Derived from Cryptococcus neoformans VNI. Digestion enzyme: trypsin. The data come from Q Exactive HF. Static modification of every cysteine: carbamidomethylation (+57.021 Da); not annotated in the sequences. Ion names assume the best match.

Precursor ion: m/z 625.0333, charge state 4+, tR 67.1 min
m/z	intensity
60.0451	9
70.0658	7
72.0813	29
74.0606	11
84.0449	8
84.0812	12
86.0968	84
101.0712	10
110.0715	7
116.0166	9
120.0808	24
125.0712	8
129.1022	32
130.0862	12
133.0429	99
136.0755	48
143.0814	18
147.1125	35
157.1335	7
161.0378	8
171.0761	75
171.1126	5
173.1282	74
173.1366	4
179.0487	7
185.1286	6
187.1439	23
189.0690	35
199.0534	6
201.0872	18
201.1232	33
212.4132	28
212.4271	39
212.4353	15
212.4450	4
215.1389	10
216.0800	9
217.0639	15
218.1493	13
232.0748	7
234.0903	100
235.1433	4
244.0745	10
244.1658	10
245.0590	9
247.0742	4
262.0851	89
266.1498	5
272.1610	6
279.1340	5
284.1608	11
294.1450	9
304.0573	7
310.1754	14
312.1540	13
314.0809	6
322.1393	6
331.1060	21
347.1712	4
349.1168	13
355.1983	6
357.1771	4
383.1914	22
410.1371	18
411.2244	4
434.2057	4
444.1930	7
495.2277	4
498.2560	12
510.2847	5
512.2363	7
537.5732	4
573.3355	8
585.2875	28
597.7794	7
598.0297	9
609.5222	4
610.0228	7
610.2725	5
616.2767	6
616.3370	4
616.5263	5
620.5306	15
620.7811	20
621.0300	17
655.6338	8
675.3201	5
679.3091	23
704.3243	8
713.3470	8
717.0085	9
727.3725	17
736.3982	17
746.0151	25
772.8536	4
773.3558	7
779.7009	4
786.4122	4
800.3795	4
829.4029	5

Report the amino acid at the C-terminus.
The residue is lysine (K).

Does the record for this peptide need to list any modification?
No modifications to list.

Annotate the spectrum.
147.11  y1 +K
74.06  y1 2+
310.18  y2 +Y
411.22  y3 +T
498.26  y4 +S
585.29  y5 +S
713.35  y6 +Q
357.18  y6 2+
800.38  y7 +S
704.32  y12 2+
772.85  y13 2+ +H
829.40  y14 2+ +L
655.63  y16 3+ +CF
679.31  y17 3+ +A
717.01  y18 3+ +I
746.02  y19 3+ +S
779.70  y20 3+ +T
262.09  b2 +CT
349.12  b3 +S
537.57  b13 3+
129.10  y1-H2O
130.09  y1-NH3
244.07  b2-H2O
331.11  b3-H2O
444.19  b4-H2O
133.04  a1
234.09  a2
620.53  parent-H2O 4+
620.78  parent-NH3 4+
157.13  internal-IA-CO
173.13  internal-SI-CO
185.13  internal-IA
201.12  internal-SI
232.07  internal-AC
272.16  internal-SIA
60.05  immonium S
84.04  immonium Q-NH3
84.08  immonium K-NH3
86.10  immonium L/I
101.07  immonium Q
110.07  immonium H
120.08  immonium F
136.08  immonium Y
621.03  parent-NH3 4+ isotope
773.36  y13 2+ isotope

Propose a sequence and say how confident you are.
CTSIACFLHNKYDSSQSSTYK, probability 99%

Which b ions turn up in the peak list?
b2, b3 and b13.

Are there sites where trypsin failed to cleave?
1, on the C-terminal side of K11.

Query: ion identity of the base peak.
mz=234.0903; ion=a2; description=the first 2 residues (CT), charge 1+, minus CO